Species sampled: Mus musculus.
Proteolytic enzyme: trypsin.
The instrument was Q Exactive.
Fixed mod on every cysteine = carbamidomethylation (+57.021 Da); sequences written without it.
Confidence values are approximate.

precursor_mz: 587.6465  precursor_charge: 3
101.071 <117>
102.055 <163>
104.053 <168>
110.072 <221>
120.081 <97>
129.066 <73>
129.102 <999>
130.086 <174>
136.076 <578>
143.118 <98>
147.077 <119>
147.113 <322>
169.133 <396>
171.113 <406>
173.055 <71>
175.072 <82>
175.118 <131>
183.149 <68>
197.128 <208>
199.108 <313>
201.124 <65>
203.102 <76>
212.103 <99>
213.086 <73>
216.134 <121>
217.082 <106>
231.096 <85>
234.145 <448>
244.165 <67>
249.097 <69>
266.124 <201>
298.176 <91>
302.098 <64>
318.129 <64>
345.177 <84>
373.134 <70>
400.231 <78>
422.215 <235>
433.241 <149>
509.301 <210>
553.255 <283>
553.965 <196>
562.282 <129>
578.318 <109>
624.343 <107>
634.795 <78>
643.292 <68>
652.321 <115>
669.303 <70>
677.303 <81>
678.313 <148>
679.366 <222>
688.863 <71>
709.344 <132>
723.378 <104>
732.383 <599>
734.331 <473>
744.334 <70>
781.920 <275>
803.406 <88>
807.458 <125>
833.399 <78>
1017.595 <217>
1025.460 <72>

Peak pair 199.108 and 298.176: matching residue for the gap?
The interval measures 99.068 and matches valine (V), residue mass 99.068.

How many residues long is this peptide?
17 amino acid residues.

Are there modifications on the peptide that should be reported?
No.

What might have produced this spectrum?
TPVSETEPLKTASSVSK [0.99]

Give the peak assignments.
y1-18 129.102
y14^2 732.383
y2 234.145
a2 171.113
y1 147.113
b2 199.108
y15^2 781.920
y7 679.366
y10 1017.595
y10^2 509.301
y16^3 553.965
y1-17 130.086
imm E 102.055
y8 807.458
y2-18 216.134
y6 578.318
y12^2 624.343
y14-18^2 723.378
b3 298.176
int(ASSV) 345.177
y13^2 688.863
b7 744.334
int(PVSETE) 643.292
int(SET) 318.129